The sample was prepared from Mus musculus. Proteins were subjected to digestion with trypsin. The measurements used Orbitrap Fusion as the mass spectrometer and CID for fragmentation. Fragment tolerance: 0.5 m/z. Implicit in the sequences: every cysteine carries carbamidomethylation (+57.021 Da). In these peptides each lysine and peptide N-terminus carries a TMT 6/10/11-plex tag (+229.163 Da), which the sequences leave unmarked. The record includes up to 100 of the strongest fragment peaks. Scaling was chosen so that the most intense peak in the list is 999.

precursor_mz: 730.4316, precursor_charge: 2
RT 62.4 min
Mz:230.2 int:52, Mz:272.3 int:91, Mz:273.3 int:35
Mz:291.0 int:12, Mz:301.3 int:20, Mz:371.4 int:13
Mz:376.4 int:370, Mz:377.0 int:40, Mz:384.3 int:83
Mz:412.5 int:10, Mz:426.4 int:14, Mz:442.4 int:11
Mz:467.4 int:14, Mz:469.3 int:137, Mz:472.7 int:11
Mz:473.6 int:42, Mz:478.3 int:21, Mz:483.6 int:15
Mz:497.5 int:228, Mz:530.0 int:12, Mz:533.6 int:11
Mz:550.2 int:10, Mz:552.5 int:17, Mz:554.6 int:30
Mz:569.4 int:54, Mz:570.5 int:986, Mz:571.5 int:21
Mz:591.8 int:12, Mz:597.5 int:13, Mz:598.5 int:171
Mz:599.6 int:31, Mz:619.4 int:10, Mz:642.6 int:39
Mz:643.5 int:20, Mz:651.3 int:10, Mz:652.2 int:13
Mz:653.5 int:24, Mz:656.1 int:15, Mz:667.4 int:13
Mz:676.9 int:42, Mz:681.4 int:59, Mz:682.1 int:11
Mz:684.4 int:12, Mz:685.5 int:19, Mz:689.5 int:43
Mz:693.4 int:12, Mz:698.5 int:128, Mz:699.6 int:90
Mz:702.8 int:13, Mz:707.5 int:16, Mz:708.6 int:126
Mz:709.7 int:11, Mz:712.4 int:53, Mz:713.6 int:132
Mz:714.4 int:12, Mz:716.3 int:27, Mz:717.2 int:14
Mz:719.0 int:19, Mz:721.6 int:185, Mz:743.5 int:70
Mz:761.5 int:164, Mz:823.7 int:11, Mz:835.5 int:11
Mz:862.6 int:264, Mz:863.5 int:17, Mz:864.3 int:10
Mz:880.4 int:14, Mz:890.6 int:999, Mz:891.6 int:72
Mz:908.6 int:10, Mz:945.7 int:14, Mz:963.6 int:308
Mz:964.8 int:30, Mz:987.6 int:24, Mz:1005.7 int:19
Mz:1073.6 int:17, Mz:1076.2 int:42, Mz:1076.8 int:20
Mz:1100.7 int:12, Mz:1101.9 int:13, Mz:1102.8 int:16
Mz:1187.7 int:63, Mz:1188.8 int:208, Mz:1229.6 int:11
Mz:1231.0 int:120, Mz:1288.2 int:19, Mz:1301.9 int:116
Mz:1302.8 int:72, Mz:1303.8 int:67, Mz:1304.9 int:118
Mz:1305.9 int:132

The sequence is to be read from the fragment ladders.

With a charge of 2+, the precursor at m/z 730.4316 amounts to 1458.849 Da as a neutral molecule.

From the C-terminus, the y series, with water plus one proton (19.018) as its origin:
y1 376.4: +357.4 = K(+229.16)
y3 570.5: +194.1 = possibly G + H, or P + P (order not shown)
y5 862.6: +292.1 = possibly E + Y (order not shown)
y6 963.6: +101.0 = T
y7 1076.8: +113.2 = L/I
The gap from the last y ion to the whole peptide (MH+) is 383.1, which corresponds to possibly G + P, after taking off the terminal +229.16 (order not shown)

The b-ion series, read from the N-terminus, with a start of 1.007 (one proton):
b2 384.3: +383.3 = possibly G + P, after taking off the terminal +229.16 (order not shown)
b3 497.5: +113.2 = L/I
b4 598.5: +101.0 = T
b5 761.5: +163.0 = Y
b6 890.6: +129.1 = E
b7 987.6: +97.0 = P
Step from the final b ion to the whole peptide (MH+ - H2O): 454.2 = possibly K(+229.16) + P (order not shown)

From b 987.6, y 376.4 and the neutral mass: 96.9 = P

From these steps alone: [gap 383.3]LTYEPPK. Mass does not tell L from I, so L stands for either.

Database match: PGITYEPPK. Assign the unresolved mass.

Gap 383.3 -> [TMT6plex]-PG (383.237)
Its calculated mass is 1458.849 Da, and the precursor gives 1458.849.

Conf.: very strong
Annotated peaks: 376.4 y1 | 384.3 b2 | 469.3 a3 | 497.5 b3 | 570.5 y3 | 571.5 y3 M+1 | 598.5 b4 | 599.6 b4 M+1 | 681.4 y4-H2O | 721.6 precursor-H2O 2+ | 743.5 b5-H2O | 761.5 b5 | 862.6 y5 | 863.5 y5 M+1 | 890.6 b6 | 891.6 b6 M+1 | 963.6 y6 | 964.8 y6 M+1 | 987.6 b7 | 1076.8 y7